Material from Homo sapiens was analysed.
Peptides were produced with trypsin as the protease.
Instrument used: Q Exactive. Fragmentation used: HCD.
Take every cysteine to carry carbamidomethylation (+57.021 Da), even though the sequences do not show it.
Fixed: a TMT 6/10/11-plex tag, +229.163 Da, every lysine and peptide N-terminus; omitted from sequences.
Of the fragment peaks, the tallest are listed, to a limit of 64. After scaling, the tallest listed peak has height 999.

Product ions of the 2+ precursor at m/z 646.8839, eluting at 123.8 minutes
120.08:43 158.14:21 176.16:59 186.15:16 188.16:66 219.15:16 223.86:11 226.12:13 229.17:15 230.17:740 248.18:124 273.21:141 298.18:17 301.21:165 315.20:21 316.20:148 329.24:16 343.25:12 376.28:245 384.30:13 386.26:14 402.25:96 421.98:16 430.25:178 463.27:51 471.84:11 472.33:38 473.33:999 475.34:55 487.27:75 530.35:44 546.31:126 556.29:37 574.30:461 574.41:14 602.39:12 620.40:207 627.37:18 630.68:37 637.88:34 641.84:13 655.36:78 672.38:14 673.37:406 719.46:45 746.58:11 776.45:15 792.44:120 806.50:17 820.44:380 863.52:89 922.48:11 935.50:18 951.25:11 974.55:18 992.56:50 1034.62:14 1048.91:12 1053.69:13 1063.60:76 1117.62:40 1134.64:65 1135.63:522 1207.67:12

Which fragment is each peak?
- y1, 376.28
- y2, 473.33
- y3, 620.40
- y4, 719.46
- y5, 806.50
- y6, 863.52
- y7, 992.56
- b1, 301.21
- b2, 430.25
- b3, 487.27
- b4, 574.30
- b5, 673.37
- b6, 820.44
- y3-18, 602.39
- y7-18, 974.55
- b4-18, 556.29
- b5-18, 655.36
- a1, 273.21
- a2, 402.25
- a4, 546.31
- a6, 792.44
- precursor-18^2, 637.88
- F immonium, 120.08
- whole tag, 230.17

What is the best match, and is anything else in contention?
1) AEGSVFPK (very strong)

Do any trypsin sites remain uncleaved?
Count: 0.

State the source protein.
Mucin-13 (MUC13, Q9H3R2), residues 479 to 486.